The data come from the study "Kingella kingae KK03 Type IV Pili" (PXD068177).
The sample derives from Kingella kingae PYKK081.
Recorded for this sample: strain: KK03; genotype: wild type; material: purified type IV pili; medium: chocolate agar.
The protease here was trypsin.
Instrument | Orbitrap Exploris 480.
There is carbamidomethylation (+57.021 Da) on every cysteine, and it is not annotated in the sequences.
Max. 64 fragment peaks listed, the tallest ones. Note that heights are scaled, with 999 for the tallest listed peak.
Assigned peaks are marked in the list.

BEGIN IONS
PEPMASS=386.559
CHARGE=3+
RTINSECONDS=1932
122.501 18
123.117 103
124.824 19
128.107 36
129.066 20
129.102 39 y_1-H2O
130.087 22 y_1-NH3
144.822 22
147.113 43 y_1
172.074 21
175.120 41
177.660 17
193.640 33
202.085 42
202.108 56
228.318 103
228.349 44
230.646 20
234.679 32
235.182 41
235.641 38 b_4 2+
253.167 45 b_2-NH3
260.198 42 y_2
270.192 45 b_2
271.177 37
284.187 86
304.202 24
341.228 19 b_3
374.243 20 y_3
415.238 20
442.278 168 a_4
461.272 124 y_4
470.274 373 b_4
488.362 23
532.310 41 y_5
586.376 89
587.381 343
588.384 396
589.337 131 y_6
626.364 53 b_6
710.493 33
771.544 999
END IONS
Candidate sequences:
#1 LRAEVGASNLK (99%)
Modifications: none; Chemical formula: C49H88N16O16; Theoretical neutral mass: 1156.6564 Da; Backbone bonds with an ion: 9 of 10; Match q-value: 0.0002; Protein: Uncharacterized protein, YkwD family (NCTC10529_02061, A0AAX2J747); Position in protein: 104-114; Residues whose order the peaks leave open: L1-R2